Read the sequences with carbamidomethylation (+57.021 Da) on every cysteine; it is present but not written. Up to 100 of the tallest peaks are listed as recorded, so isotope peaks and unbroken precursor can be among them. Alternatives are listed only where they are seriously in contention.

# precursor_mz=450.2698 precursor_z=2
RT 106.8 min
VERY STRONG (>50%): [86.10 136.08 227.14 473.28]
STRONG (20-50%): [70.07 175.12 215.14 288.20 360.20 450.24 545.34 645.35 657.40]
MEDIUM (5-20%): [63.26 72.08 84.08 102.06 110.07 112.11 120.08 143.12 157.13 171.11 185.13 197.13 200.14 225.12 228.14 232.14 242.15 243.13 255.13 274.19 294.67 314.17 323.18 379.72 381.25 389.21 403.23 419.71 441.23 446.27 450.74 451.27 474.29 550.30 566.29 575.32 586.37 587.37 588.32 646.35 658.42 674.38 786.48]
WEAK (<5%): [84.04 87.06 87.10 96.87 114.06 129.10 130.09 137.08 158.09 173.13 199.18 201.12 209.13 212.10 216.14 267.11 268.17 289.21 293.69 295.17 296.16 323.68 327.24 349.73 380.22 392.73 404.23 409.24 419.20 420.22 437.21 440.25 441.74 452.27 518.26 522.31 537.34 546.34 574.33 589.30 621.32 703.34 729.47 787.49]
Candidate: ELAIIQGR [99%]
Mods: none | Monoisotopic mass: 898.5236 Da | Error: +1.6 ppm
Explained peaks: 84.04 = Imm-E-H2O | 86.10 = Imm-L/I | 87.10 = Imm-L/I M+1 | 102.06 = a1 | 158.09 = y1-NH3 | 175.12 = y1 | 215.14 = a2 | 216.14 = a2 M+1 | 225.12 = b2-H2O | 232.14 = y2 | 243.13 = b2 | 293.69 = y5++ | 296.16 = b3-H2O | 314.17 = b3 | 360.20 = y3 | 409.24 = b4-H2O | 473.28 = y4 | 474.29 = y4 M+1 | 586.37 = y5 | 587.37 = y5 M+1 | 657.40 = y6
Probable second peptide in the scan: LGALVTVAR (2+, m/z 450.29): 171.11 = b2 | 242.15 = b3 | 446.27 = y4 | 545.34 = y5 | 786.48 = y8

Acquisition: Sample conditions: organism: Synechococcus; treatment: cyanophage infection. Peptides were produced with trypsin as the protease. Instrument used: Q Exactive. Fragmentation used: HCD.